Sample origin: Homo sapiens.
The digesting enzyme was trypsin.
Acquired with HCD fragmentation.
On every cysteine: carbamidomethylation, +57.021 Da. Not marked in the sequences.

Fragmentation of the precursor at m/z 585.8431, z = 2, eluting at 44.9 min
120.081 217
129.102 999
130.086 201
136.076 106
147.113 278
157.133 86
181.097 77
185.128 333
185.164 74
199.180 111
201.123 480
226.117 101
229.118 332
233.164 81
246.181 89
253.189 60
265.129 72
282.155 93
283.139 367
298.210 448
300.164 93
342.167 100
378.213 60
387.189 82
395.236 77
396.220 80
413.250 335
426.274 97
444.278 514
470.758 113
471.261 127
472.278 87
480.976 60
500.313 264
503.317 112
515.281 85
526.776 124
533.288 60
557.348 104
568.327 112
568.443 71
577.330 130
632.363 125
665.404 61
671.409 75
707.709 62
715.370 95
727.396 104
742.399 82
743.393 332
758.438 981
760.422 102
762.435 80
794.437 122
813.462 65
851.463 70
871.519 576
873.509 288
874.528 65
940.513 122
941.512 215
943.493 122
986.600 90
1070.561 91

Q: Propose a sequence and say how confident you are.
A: [Acetyl]-TRISNLPTVK, very strong, 99%

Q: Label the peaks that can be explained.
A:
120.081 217 unassigned
129.102 999 y1-H2O+
130.086 201 y1-NH3+
136.076 106 unassigned
147.113 278 y1+
157.133 86 unassigned
181.097 77 unassigned
185.128 333 unassigned
185.164 74 unassigned
199.180 111 unassigned
201.123 480 unassigned
226.117 101 unassigned
229.118 332 unassigned
233.164 81 unassigned
246.181 89 y2+
253.189 60 unassigned
265.129 72 unassigned
282.155 93 b2-H2O+
283.139 367 b2-NH3+
298.210 448 unassigned
300.164 93 b2+
342.167 100 unassigned
378.213 60 unassigned
387.189 82 unassigned
395.236 77 b3-H2O+
396.220 80 b3-NH3+
413.250 335 b3+
426.274 97 y4-H2O+
444.278 514 y4+
470.758 113 unassigned
471.261 127 unassigned
472.278 87 unassigned
480.976 60 unassigned
500.313 264 unassigned
503.317 112 unassigned
515.281 85 unassigned
526.776 124 unassigned
533.288 60 unassigned
557.348 104 unassigned
568.327 112 unassigned
568.443 71 unassigned
577.330 130 prec-NH3++
632.363 125 unassigned
665.404 61 unassigned
671.409 75 y6+
707.709 62 unassigned
715.370 95 unassigned
727.396 104 b6+
742.399 82 unassigned
743.393 332 unassigned
758.438 981 y7+
760.422 102 unassigned
762.435 80 unassigned
794.437 122 unassigned
813.462 65 unassigned
851.463 70 unassigned
871.519 576 y8+
873.509 288 unassigned
874.528 65 unassigned
940.513 122 unassigned
941.512 215 unassigned
943.493 122 unassigned
986.600 90 unassigned
1070.561 91 unassigned

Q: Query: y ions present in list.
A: y1, y2, y4, y6, y7 and y8.

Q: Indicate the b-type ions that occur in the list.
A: b2, b3 and b6.

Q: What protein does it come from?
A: Glutathione S-transferase A1 (GSTA1, P08263), residues 186 to 195 (other genes whose proteins hold it: 3).